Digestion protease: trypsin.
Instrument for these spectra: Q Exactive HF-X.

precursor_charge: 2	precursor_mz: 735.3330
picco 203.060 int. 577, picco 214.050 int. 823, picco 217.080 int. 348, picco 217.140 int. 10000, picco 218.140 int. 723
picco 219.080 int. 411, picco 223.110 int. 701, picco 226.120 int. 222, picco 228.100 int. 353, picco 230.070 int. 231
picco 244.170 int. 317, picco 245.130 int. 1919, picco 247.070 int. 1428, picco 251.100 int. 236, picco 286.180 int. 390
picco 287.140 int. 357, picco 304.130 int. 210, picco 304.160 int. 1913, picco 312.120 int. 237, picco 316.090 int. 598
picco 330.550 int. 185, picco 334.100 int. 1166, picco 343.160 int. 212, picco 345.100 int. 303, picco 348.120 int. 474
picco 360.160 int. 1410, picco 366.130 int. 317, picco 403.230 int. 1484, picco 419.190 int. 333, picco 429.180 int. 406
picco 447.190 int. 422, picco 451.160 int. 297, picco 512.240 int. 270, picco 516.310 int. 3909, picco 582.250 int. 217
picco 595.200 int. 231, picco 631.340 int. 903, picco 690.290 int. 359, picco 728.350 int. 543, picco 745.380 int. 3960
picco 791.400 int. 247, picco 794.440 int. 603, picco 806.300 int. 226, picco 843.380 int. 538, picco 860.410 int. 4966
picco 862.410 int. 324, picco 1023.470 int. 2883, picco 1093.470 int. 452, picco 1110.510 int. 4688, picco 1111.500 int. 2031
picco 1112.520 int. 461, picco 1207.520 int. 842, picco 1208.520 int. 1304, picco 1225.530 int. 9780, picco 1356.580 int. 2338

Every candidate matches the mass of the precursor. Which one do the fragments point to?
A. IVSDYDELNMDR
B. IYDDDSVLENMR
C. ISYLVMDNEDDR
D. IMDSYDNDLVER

Candidate D, IMDSYDNDLVER. b and y ions matched in the spectrum: 1 for A, 1 for B, 1 for C and 14 for D.

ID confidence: 0.99
Interpreted peaks: 217.14 -> a2+, 245.13 -> b2+, 251.10 -> SY internal, 287.14 -> y2-NH3+, 304.16 -> y2+, 343.16 -> NDL internal, 348.12 -> DSY-H2O internal, 360.16 -> b3+, 366.13 -> DSY internal, 403.23 -> y3+, 429.18 -> b4-H2O+, 447.19 -> b4+, 512.24 -> y8++, 516.31 -> y4+, 631.34 -> y5+, 728.35 -> y6-NH3+, 745.38 -> y6+, 843.38 -> y7-NH3+, 860.41 -> y7+, 1023.47 -> y8+, 1093.47 -> y9-NH3+, 1110.51 -> y9+, 1207.52 -> y10-H2O+, 1208.52 -> y10-NH3+, 1225.53 -> y10+, 1356.58 -> y11+